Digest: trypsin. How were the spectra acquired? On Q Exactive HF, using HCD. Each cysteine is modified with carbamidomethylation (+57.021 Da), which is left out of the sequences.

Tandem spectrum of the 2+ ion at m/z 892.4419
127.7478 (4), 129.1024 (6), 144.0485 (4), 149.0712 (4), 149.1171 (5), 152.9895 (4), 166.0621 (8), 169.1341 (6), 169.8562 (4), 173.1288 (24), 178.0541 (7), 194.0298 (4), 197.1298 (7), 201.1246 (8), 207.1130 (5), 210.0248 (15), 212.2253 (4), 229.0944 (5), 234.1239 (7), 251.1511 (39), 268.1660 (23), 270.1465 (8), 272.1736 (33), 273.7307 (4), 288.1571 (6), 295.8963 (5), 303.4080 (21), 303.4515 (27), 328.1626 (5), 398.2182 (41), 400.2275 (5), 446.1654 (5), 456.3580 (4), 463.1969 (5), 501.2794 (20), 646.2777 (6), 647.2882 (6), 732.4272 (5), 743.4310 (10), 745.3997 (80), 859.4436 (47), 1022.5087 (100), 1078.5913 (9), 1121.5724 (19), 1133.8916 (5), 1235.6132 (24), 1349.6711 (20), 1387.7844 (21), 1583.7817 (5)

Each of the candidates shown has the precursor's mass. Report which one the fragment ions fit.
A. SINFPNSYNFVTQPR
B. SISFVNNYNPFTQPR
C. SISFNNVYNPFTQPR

Pick C, SISFNNVYNPFTQPR. Matched b and y ions by option: 5 for A, 10 for B and 12 for C.

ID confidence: near certain
Fragment ions: 272.1736 -> y2; 400.2275 -> y3; 501.2794 -> y4; 745.3997 -> y6; 859.4436 -> y7; 1022.5087 -> y8; 1121.5724 -> y9; 1235.6132 -> y10; 1349.6711 -> y11; 1583.7817 -> y13; 201.1246 -> b2; 288.1571 -> b3; 270.1465 -> b3-H2O; 646.2777 -> b6-NH3; 173.1288 -> a2; 229.0944 -> NN internal; 328.1626 -> NNV internal; 463.1969 -> SFNN internal